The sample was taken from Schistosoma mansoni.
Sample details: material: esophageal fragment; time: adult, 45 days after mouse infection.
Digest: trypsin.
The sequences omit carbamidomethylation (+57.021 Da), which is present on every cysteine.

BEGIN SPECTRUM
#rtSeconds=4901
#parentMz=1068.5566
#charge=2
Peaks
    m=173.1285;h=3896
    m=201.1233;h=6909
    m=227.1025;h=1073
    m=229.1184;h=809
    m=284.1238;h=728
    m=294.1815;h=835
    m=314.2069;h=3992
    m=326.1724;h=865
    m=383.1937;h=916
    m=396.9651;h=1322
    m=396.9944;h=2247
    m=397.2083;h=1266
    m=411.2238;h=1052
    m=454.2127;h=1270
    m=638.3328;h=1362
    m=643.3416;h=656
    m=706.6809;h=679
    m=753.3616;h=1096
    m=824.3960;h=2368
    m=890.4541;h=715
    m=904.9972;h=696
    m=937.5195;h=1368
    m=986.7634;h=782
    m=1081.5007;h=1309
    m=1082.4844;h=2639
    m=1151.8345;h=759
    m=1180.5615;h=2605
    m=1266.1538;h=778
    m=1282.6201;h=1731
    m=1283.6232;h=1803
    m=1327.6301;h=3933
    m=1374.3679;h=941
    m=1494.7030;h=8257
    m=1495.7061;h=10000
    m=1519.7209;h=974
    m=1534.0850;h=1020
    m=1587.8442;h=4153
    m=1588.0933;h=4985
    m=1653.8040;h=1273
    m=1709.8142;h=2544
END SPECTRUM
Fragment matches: 173.1285 = a2; 201.1233 = b2; 284.1238 = GPE internal; 294.1815 = y2; 314.2069 = b3; 326.1724 = PEV internal; 383.1937 = GPEV internal; 397.2083 = LGPE internal; 454.2127 = y3; 638.3328 = y5; 753.3616 = y6; 824.3960 = y7; 1081.5007 = y9; 1180.5615 = y10; 1327.6301 = y11; 1709.8142 = y15
Leading candidate: SILLGPEVFVEQADALCFK
ID confidence: 0.99
Modifications: only the fixed ones; Chemical formula: C98H154N22O29S; Mass error: +0.6 ppm; Explained intensity: 41%; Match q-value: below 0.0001; From protein: Proline--tRNA ligase (A0A3Q0KMZ1); Location: 539-557; Observed mass: 2135.099 Da; Order not fixed by the main ion series: S1-I2, G5-V8, E11-Q12, A15-L16, F18-K19